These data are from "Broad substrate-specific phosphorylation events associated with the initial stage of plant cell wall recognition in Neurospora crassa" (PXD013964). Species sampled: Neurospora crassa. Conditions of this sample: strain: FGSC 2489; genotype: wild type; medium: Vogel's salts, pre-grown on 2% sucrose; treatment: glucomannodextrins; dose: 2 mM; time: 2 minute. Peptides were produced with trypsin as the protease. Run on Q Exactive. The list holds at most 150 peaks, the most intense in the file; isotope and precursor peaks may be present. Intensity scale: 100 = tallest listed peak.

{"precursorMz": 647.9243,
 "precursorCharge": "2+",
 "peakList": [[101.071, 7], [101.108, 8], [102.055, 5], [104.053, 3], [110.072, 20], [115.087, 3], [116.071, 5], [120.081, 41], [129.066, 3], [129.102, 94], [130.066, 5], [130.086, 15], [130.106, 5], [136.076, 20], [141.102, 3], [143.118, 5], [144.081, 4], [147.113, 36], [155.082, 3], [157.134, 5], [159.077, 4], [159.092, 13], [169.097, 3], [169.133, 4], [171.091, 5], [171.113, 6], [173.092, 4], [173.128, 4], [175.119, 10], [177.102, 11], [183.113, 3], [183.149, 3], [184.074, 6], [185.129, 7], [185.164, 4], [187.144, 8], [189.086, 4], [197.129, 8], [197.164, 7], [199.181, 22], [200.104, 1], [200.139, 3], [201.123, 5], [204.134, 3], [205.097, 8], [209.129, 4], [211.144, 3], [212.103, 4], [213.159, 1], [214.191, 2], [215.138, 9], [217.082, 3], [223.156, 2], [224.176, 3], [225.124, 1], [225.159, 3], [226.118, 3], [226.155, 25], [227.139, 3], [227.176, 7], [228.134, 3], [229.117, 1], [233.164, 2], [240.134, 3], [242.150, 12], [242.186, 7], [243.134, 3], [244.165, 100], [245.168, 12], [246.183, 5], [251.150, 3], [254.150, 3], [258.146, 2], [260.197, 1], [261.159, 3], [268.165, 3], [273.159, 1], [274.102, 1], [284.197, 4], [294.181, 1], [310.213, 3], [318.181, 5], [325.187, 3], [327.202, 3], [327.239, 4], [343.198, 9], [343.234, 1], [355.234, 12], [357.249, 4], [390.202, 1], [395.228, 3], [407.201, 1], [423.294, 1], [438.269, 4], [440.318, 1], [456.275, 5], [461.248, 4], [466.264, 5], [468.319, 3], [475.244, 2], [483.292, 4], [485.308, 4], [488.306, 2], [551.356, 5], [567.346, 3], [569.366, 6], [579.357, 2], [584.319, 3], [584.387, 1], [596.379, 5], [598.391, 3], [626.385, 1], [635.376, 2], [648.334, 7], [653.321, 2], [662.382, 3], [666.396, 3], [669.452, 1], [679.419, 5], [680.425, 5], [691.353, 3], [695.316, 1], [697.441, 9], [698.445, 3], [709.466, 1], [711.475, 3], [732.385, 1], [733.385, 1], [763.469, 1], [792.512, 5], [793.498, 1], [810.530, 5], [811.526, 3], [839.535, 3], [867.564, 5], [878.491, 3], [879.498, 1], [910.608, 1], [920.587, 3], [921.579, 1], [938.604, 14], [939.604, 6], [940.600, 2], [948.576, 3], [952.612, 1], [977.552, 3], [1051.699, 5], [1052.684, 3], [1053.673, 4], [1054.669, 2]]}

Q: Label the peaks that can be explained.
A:
244.165 y2
129.102 y1-18
147.113 y1
226.155 y2-18
130.086 y1-17
938.604 b9
242.150 int. LGA
355.234 int. LQL
245.168 y2+i
343.198 int. TLQ
101.108 a1
101.071 imm(Q)
242.186 b2
939.604 b9+i
130.106 y1-18+i
867.564 b8
357.249 y3
485.308 y5
1053.673 y10
284.197 int. LLG
227.139 y2-17
224.176 b2-18
598.391 y6
325.187 int. TLQ-18
920.587 b9-18
225.159 b2-17
839.535 y8
711.475 y7
468.319 int. LQLL
567.346 b5-17
940.600 b9+2i
214.191 a2
1054.669 y10+i
910.608 a9
952.612 y9
343.234 b3
921.579 b9-17

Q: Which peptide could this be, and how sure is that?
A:
1) KLTLQLLGAIPK [firm]